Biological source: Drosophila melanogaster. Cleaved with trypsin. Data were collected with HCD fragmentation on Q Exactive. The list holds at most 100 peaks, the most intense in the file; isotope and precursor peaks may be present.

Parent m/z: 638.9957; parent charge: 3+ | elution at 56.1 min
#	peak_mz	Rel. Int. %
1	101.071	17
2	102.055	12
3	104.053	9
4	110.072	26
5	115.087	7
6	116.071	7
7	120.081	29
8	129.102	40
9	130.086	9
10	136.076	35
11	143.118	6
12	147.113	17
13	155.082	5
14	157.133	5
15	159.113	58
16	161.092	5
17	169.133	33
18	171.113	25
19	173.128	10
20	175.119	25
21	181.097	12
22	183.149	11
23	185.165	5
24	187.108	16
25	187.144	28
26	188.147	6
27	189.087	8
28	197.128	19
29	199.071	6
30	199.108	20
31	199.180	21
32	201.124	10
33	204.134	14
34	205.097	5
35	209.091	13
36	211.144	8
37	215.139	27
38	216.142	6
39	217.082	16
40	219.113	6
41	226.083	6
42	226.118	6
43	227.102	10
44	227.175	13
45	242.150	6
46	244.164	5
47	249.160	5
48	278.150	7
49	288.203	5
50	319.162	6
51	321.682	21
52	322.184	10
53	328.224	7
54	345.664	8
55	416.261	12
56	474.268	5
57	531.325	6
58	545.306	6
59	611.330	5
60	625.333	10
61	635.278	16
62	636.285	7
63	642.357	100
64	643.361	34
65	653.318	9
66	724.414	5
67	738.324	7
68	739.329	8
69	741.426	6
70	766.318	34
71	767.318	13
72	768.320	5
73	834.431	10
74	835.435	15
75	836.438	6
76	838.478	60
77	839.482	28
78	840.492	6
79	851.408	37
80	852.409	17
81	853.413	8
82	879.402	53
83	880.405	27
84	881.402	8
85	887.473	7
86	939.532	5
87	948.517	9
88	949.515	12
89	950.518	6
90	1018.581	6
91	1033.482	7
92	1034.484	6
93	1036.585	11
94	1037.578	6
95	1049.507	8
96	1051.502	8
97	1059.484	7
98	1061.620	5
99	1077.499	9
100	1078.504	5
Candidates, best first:
* AYRDEMLPTPVPEIQR [99%]
Formula: C84H135N23O26S
Explained intensity: 47%
Bond coverage: 10 of 15
Organism: Drosophila melanogaster
Fragment matches: 101.071 Q immonium; 102.055 E immonium; 104.053 M immonium; 136.076 Y immonium; 175.119 y1; 321.682 y5^2+; 322.184 y5^2+ isotope; 416.261 y3; 545.306 y4; 625.333 y5-NH3; 635.278 b5; 636.285 b5 isotope; 642.357 y5; 643.361 y5 isotope; 738.324 a6; 741.426 y6; 766.318 b6; 767.318 b6 isotope; 768.320 b6 2nd isotope; 838.478 y7; 839.482 y7 isotope; 840.492 y7 2nd isotope; 851.408 a7; 852.409 a7 isotope; 853.413 a7 2nd isotope; 879.402 b7; 880.405 b7 isotope; 881.402 b7 2nd isotope; 939.532 y8; 1036.585 y9; 1049.507 a9; 1059.484 b9-H2O; 1077.499 b9; 1078.504 b9 isotope